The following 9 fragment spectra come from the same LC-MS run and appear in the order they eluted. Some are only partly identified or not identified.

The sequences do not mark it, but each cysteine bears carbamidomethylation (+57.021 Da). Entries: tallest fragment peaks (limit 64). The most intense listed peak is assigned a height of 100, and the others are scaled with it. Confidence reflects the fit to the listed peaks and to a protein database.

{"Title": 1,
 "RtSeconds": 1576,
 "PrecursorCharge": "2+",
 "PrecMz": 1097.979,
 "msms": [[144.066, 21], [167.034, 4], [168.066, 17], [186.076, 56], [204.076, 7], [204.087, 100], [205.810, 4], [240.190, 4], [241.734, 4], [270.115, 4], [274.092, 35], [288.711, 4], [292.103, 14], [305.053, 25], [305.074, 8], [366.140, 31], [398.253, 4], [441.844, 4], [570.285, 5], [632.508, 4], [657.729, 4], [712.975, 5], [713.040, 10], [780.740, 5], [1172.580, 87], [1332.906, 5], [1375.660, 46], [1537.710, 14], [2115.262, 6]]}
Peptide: no peptide assigned

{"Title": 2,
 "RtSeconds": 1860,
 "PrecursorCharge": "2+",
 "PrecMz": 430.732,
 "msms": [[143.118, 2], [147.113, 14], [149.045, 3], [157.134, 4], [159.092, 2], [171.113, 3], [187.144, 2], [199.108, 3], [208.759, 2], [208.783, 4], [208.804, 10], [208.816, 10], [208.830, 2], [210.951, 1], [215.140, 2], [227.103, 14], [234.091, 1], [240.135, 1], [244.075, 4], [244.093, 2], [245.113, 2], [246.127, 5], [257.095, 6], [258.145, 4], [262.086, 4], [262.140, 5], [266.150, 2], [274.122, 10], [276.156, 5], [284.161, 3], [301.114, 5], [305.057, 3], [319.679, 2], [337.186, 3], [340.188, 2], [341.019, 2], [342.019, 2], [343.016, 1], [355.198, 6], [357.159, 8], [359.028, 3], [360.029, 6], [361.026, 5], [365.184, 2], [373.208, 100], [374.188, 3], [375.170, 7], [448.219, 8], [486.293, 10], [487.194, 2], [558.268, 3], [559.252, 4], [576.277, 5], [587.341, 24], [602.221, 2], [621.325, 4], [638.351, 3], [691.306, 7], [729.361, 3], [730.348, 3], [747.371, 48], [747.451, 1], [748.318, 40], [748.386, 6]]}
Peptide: GGIM[Oxidation]LPEK
Confidence: 60%
Interpreted peaks:
y1	147.113
y2-H2O	258.145
y2	276.156
LPE internal	340.188
y3-H2O	355.198
b4-H2O	357.159
y3	373.208
b4	375.170
y4	486.293

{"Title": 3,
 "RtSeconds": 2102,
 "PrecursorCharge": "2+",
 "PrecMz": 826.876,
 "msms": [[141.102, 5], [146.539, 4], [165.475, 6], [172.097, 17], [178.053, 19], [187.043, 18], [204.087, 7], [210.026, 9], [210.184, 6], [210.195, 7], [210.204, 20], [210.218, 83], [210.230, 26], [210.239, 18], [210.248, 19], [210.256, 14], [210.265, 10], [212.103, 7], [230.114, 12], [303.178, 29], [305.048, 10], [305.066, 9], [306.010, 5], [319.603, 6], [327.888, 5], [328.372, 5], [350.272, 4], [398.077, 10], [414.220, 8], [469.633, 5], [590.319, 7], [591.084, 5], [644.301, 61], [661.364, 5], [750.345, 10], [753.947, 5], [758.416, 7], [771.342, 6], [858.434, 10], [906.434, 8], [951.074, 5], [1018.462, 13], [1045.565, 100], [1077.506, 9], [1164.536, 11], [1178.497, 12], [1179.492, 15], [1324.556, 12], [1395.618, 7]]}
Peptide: AGTVCSGNGVCSNELK
Confidence: 90%
Formula: C64H109N21O26S2 | Taxon: Mus musculus | Residues whose order the peaks leave open: A1-T3, G7-N8, G9-V10, S12-K16
Interpreted peaks:
b3-H2O	212.103
b3	230.114
y5	590.319
y6	750.345
y8	906.434
y10	1077.506
y11	1164.536
y12	1324.556

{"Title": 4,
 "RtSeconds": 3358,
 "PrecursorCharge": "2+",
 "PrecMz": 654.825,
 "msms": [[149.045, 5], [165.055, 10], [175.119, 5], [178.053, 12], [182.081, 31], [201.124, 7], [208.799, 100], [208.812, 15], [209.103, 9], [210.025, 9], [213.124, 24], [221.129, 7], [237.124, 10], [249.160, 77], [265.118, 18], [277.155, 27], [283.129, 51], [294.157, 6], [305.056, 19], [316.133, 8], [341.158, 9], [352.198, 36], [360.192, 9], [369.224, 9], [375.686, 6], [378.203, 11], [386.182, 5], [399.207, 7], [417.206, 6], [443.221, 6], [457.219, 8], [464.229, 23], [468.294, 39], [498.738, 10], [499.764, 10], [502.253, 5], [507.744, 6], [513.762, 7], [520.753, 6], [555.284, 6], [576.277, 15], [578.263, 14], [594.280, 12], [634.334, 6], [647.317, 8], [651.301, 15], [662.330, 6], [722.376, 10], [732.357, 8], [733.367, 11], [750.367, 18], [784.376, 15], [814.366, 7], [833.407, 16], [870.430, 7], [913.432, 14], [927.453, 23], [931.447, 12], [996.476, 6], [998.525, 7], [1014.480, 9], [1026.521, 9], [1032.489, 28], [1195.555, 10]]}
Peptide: not identified

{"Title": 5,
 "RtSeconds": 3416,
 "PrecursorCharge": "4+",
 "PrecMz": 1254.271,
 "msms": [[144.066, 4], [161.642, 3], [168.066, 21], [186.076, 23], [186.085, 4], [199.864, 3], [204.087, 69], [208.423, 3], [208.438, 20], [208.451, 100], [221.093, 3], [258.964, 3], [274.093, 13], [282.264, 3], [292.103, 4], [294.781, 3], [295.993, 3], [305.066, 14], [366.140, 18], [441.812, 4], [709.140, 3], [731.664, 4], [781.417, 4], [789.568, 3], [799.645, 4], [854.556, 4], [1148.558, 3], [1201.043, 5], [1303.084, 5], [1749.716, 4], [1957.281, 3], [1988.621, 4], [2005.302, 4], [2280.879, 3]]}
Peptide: not identified

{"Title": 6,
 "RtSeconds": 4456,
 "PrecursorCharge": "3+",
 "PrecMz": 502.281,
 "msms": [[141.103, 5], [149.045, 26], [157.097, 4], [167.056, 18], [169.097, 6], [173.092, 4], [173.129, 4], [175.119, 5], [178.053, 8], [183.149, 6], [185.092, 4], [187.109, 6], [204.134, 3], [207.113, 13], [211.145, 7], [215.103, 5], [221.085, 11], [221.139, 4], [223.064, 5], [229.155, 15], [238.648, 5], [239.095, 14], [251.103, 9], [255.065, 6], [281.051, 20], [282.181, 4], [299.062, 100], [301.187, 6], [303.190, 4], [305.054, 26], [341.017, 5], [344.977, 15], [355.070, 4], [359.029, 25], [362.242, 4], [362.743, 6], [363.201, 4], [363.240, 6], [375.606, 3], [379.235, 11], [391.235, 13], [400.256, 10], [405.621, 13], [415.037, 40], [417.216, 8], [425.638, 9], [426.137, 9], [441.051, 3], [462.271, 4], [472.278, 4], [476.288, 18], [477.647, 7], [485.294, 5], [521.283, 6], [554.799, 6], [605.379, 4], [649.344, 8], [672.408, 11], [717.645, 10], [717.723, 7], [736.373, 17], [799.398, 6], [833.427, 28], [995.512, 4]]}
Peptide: APLPPPVPSQFQAR
Confidence: 99%
Formula: C70H109N19O18 | Taxon: Mus musculus | Residues whose order the peaks leave open: A1-P2, P6-V7, F11-A13
Interpreted peaks:
a2	141.103
b2	169.097
y1	175.119
b3	282.181
b4	379.235
y7++	417.216
b5	476.288
y4	521.283
y10-H2O++	554.799
y5	649.344
b7	672.408
y6	736.373
y7	833.427

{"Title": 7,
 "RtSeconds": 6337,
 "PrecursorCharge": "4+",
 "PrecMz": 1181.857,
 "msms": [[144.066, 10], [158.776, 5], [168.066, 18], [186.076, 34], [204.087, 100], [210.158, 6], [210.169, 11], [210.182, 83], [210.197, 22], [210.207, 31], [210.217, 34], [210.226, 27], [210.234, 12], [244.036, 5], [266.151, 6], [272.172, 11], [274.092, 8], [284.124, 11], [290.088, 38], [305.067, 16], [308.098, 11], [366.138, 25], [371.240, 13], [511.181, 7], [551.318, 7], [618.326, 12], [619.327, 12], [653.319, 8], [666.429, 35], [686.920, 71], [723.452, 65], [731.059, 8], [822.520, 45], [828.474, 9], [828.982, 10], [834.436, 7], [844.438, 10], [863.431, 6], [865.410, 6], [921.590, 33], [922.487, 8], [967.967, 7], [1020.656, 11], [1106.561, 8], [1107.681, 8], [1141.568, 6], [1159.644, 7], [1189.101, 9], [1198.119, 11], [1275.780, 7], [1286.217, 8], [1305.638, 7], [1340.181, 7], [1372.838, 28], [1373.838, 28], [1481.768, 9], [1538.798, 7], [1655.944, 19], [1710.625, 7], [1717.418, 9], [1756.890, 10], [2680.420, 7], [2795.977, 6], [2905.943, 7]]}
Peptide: none found

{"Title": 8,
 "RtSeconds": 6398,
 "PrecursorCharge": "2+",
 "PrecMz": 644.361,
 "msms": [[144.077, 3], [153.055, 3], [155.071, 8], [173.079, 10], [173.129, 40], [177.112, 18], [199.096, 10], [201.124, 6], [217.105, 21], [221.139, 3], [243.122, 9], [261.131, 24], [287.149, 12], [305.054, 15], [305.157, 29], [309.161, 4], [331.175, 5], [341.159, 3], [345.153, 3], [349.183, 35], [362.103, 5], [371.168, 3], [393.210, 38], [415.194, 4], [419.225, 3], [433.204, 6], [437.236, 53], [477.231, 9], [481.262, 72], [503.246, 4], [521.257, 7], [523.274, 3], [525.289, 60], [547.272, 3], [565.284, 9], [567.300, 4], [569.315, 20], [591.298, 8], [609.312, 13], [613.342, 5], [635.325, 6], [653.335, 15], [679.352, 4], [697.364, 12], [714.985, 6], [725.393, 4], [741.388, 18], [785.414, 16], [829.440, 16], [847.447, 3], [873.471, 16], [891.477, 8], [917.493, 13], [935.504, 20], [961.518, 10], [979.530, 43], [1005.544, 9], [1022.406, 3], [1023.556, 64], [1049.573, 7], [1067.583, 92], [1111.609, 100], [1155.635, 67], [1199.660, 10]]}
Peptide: unidentified

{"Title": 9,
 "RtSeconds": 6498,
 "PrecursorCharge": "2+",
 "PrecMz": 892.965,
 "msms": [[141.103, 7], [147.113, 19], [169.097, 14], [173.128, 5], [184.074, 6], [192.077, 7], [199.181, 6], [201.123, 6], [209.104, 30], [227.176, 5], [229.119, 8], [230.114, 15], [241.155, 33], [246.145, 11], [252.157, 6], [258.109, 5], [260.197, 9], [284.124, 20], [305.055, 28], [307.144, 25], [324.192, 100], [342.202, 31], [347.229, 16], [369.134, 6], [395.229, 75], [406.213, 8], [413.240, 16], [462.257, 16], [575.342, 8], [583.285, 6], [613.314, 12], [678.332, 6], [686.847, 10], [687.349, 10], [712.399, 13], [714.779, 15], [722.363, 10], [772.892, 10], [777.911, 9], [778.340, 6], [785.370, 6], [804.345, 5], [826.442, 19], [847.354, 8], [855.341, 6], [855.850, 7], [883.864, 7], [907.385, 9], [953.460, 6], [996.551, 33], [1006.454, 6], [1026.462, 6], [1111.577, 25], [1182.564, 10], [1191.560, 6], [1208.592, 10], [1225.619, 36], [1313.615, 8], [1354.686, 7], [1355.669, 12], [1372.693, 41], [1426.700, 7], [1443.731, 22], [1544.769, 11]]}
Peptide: no reliable match

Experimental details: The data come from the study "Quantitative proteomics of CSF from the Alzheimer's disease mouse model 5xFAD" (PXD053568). The material is from Mus musculus. The study tests how amyloid pathology in the 5xFAD Alzheimer's disease mouse model changes the cerebrospinal fluid proteome, using an improved CSF collection method. CSF from 7-month-old 5xFAD mice and wild-type littermates (n = 5 each) was analysed by label-free LC-MS/MS with both data-dependent and data-independent acquisition. Sample details: material: cerebrospinal fluid. Cleavage enzyme: trypsin. Instrument and fragmentation method: Q Exactive HF, HCD.